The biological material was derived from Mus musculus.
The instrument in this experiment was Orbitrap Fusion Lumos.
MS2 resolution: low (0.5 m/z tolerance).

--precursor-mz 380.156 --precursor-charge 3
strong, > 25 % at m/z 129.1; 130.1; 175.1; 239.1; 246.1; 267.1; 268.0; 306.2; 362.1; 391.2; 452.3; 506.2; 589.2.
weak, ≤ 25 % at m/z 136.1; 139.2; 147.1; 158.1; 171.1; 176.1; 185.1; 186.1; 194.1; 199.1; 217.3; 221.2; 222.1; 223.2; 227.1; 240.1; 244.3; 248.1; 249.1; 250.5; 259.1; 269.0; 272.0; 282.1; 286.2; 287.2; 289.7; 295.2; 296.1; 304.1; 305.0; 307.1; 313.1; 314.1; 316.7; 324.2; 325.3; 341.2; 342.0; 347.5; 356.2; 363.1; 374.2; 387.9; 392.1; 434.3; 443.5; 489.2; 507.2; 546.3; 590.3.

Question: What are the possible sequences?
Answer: HEGKT[Phospho]DSER (confident)

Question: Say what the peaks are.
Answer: 158.1 = y1-NH3+ | 175.1 = y1+ | 239.1 = a2+ | 249.1 = b2-H2O+ | 267.1 = b2+ | 304.1 = y2+ | 324.2 = b3+ | 391.2 = y3+ | 392.1 = y3+ isotope | 506.2 = y4+ | 507.2 = y4+ isotope

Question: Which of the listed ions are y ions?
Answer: y1, y2, y3 and y4.

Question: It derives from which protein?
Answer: Band 4.1-like protein 3 (Epb41l3, Q9WV92), residues 525 to 533.

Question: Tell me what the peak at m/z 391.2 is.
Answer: Peak m/z 391.2 -> y3+: the last 3 residues (SER), charge 1+.

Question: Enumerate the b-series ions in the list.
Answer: b2 and b3.